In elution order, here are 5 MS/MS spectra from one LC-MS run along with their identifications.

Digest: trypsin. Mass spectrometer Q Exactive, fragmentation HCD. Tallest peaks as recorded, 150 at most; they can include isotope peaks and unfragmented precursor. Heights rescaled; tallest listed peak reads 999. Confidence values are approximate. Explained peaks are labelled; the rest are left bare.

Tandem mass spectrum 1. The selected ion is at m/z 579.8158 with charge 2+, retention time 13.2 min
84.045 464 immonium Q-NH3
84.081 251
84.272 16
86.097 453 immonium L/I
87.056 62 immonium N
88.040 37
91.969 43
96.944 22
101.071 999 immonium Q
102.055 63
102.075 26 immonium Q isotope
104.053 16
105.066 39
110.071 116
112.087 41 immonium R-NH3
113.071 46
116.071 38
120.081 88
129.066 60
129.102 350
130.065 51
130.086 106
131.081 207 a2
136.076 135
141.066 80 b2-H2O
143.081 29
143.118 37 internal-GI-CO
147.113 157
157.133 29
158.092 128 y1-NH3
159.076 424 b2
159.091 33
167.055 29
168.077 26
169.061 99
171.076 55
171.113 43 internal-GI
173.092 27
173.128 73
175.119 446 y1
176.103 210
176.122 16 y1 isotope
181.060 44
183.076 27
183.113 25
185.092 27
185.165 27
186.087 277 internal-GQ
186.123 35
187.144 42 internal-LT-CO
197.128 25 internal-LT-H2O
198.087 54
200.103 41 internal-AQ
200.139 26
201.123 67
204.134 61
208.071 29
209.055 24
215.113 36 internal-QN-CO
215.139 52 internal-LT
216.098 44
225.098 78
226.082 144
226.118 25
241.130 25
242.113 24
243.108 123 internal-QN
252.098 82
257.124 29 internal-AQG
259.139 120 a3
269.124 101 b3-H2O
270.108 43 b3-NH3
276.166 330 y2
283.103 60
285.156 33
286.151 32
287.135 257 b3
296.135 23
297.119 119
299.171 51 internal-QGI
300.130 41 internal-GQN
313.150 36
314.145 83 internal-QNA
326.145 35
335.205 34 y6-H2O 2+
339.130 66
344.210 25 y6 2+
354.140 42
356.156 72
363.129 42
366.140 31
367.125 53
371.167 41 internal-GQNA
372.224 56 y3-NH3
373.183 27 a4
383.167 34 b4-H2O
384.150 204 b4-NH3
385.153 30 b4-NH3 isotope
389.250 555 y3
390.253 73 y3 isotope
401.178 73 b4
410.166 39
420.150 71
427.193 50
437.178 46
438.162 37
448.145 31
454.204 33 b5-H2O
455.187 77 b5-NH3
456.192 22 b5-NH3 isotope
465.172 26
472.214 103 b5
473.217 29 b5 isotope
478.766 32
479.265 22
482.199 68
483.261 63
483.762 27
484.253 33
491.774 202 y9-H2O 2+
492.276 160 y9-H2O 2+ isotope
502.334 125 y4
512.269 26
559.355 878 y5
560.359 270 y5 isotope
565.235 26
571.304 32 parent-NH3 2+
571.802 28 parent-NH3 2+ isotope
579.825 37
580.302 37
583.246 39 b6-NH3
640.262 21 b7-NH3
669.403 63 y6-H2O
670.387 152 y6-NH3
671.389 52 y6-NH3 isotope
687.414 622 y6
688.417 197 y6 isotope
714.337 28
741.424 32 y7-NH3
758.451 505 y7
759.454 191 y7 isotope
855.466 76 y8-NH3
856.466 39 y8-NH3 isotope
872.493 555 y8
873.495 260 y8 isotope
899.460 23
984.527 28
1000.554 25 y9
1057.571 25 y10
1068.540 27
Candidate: TGQNAQGILTR
Assignment confidence: near certain, 99%
Precursor mass error: +1.5 ppm; Precursor neutral mass: 1157.617 Da; Order not shown by the fragments: none

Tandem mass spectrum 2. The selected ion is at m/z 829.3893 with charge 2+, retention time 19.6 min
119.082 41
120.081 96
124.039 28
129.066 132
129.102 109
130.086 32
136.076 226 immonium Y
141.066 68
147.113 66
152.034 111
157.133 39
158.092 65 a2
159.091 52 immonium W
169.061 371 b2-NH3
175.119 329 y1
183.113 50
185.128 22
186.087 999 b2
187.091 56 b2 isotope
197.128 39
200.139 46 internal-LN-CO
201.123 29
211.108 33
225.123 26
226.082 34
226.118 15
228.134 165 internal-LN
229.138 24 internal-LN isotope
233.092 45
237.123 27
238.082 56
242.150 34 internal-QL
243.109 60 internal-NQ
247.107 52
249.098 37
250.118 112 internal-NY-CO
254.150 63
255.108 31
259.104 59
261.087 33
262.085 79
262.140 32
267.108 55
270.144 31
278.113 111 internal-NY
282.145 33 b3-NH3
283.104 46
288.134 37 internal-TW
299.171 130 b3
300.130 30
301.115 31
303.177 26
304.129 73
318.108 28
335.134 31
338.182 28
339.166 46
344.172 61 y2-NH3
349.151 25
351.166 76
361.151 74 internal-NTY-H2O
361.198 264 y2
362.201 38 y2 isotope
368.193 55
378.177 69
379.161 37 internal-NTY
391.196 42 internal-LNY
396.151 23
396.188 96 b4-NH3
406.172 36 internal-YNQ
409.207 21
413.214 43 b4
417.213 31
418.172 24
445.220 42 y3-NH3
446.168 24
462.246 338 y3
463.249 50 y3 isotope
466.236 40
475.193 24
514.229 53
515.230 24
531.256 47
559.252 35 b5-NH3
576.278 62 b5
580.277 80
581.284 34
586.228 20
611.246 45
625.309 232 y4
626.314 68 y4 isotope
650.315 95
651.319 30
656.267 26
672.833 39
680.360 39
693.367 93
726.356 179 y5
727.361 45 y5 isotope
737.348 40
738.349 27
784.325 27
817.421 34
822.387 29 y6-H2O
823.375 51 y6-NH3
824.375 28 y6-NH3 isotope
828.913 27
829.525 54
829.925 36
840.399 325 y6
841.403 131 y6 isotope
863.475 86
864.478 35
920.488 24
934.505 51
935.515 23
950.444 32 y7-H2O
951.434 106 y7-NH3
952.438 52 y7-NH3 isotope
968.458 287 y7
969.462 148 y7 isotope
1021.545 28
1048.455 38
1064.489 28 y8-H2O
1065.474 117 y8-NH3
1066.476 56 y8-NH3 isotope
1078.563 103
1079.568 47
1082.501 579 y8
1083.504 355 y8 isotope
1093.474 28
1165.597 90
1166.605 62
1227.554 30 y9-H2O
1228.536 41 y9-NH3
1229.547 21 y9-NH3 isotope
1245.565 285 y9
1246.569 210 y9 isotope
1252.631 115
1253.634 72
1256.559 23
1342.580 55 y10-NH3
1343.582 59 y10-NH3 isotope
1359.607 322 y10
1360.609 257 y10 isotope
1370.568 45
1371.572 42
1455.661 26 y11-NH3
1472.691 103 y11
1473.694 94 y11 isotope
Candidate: GQLNYNQNTYTWR
Assignment confidence: near certain, 99%
Precursor mass error: -0.3 ppm; Precursor neutral mass: 1656.764 Da; Order not shown by the fragments: G1-Q2

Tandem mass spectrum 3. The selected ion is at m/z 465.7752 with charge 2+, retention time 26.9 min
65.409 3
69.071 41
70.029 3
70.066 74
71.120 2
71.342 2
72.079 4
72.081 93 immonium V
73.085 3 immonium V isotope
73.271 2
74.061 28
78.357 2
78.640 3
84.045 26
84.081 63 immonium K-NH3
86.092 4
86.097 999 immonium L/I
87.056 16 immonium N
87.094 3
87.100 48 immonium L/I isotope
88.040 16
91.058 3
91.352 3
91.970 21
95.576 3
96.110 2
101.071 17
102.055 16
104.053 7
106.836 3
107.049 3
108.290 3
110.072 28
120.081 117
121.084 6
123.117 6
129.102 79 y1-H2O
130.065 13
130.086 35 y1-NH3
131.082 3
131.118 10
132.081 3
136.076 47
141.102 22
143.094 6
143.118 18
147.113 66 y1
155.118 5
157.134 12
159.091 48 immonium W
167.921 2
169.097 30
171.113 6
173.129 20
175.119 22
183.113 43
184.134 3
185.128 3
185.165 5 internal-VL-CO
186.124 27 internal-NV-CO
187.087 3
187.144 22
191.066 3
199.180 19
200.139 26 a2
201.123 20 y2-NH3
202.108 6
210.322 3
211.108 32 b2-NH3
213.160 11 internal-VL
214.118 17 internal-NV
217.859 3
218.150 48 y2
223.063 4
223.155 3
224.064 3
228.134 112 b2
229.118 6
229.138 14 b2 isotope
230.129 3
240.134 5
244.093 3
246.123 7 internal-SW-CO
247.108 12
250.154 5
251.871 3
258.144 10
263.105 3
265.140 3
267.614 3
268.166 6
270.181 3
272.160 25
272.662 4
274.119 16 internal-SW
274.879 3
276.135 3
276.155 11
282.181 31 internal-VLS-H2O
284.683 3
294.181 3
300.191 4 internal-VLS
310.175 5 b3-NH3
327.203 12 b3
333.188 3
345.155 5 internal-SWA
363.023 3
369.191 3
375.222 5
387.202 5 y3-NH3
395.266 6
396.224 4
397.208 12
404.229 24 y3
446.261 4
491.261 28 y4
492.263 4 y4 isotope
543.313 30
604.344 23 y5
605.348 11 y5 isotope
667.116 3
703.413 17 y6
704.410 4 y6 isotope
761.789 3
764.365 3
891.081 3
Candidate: INVLSWAK
Assignment confidence: near certain, 99%
Precursor mass error: +2.6 ppm; Precursor neutral mass: 929.536 Da; Order not shown by the fragments: I1-N2

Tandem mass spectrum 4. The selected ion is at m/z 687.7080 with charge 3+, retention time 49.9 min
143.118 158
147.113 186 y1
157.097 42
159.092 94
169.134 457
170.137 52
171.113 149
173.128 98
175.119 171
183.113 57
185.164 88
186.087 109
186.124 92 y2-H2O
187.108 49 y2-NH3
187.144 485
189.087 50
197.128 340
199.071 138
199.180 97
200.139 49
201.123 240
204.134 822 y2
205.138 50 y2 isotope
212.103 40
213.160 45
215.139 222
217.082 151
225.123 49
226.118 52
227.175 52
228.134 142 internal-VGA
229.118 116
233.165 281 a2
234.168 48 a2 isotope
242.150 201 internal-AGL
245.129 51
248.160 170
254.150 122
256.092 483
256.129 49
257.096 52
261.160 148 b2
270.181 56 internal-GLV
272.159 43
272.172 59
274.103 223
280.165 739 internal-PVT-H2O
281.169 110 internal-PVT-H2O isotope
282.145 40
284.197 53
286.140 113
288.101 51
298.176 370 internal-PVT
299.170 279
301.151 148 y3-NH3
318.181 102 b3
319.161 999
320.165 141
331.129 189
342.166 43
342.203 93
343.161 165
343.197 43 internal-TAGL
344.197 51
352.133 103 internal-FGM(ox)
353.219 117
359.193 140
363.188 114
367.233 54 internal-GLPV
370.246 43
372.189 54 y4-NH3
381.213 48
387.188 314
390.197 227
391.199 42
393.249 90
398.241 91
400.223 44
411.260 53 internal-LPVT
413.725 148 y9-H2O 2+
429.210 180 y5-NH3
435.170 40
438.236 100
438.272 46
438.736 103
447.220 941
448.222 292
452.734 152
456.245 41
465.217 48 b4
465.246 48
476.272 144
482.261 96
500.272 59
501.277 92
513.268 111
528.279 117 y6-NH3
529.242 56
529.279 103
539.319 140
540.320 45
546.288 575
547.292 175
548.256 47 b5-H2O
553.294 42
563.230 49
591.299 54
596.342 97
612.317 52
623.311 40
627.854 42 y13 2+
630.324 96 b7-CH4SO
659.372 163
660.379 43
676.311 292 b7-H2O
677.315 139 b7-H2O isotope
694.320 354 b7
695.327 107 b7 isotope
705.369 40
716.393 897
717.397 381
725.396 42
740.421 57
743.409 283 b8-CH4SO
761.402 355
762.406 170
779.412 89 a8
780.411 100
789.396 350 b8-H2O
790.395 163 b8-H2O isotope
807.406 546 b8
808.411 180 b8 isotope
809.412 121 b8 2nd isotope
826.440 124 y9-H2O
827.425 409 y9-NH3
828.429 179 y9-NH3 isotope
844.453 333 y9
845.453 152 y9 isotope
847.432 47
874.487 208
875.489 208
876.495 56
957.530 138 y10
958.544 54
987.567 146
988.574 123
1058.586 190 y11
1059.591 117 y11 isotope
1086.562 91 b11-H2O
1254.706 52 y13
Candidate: IFGM(ox)TAGLPVTLEGLVGANGK
Assignment confidence: very likely, 90%
Precursor mass error: +2.2 ppm; Precursor neutral mass: 2060.102 Da; Order not shown by the fragments: I1-F2, T5-G7, P9-V10, E13-N19

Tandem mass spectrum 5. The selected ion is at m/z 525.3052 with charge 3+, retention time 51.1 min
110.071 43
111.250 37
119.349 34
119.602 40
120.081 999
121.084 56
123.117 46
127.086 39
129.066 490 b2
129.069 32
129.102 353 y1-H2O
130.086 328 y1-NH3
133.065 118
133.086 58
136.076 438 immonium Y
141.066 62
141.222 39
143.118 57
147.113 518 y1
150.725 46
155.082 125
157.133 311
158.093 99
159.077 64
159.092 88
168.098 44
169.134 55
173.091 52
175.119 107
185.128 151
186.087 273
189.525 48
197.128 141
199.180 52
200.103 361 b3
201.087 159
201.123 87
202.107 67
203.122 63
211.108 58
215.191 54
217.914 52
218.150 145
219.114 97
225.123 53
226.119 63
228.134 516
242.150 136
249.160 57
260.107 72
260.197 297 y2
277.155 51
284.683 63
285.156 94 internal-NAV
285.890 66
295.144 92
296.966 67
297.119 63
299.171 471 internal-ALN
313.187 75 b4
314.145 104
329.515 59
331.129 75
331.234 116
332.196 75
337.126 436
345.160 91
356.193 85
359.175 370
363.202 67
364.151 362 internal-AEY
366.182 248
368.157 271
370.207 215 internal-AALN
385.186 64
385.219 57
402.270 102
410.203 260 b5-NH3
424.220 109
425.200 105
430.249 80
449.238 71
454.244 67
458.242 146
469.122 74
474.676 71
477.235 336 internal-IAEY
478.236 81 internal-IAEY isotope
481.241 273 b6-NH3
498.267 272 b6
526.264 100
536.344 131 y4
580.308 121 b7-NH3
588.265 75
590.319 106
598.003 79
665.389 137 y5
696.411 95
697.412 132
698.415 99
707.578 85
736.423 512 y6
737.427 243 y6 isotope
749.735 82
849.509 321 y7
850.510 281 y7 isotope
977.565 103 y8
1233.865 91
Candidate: GAALNAVQIAEYLIK
Assignment confidence: near certain, 99%
Precursor mass error: +4.0 ppm; Precursor neutral mass: 1572.894 Da; Order not shown by the fragments: G1-A2, N5-A6, Y12-L13